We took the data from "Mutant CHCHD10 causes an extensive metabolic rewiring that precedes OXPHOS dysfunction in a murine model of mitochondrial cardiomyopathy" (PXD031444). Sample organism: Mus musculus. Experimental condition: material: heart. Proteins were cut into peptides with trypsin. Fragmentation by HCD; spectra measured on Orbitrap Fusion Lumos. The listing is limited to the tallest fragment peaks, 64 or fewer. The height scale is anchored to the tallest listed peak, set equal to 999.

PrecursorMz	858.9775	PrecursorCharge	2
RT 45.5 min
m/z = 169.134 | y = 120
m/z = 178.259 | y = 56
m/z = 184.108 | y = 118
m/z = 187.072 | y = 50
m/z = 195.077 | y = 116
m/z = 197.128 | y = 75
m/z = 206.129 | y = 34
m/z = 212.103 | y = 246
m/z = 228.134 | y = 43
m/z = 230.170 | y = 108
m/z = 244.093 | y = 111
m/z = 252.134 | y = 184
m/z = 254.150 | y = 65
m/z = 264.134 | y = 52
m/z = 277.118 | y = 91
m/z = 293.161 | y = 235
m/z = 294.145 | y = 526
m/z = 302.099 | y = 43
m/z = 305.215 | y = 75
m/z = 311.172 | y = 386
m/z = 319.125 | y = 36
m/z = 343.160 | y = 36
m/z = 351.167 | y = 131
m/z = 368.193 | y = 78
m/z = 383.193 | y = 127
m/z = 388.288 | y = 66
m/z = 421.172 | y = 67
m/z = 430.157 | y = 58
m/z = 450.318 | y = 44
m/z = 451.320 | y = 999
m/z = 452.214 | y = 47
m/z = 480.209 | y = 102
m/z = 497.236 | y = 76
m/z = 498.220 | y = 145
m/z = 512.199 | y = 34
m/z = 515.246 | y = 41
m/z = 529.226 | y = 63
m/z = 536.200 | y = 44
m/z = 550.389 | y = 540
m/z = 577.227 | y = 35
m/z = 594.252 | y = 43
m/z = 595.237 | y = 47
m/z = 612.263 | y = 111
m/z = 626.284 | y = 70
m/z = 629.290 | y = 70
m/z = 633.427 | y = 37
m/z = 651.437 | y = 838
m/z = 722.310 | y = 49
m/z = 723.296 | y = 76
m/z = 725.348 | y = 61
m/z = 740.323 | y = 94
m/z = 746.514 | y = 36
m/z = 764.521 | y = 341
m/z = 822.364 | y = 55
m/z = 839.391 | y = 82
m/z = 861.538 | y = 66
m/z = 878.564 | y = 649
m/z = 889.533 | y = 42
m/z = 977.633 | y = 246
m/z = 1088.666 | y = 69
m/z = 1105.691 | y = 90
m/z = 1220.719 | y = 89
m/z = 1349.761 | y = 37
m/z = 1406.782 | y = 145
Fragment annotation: 451.320 (y1) | 550.389 (y2) | 651.437 (y3) | 764.521 (y4) | 878.564 (y5) | 977.633 (y6) | 1105.691 (y7) | 1220.719 (y8) | 1349.761 (y9) | 1406.782 (y10) | 212.103 (b2) | 311.172 (b3) | 368.193 (b4) | 497.236 (b5) | 612.263 (b6) | 740.323 (b7) | 839.391 (b8) | 633.427 (y3-18) | 746.514 (y4-18) | 861.538 (y5-17) | 1088.666 (y7-17) | 195.077 (b2-17) | 293.161 (b3-18) | 294.145 (b3-17) | 351.167 (b4-17) | 480.209 (b5-17) | 594.252 (b6-18) | 595.237 (b6-17) | 722.310 (b7-18) | 723.296 (b7-17) | 822.364 (b8-17) | 184.108 (a2) | 169.134 (PV-28 internal) | 187.072 (GE internal) | 197.128 (PV internal) | 228.134 (QV internal) | 244.093 (DQ internal) | 254.150 (PVG internal) | 302.099 (GED internal) | 343.160 (DQV internal) | 383.193 (PVGE internal) | 430.157 (GEDQ internal) | 498.220 (PVGED internal) | 305.215 (intact tag)
Sequences that fit:
- NPVGEDQVNLTVK[+304.2071], probability 99%
PTMs: a TMTpro tag on K13 | Theoretical neutral mass: 1715.9379 Da | Mass error: +1.5 ppm | Matched intensity: 86% | Backbone bonds with an ion: 11 of 12 | Organism: Mus musculus | Precursor neutral mass: 1715.940 Da | Residues the ladder does not order: N1-P2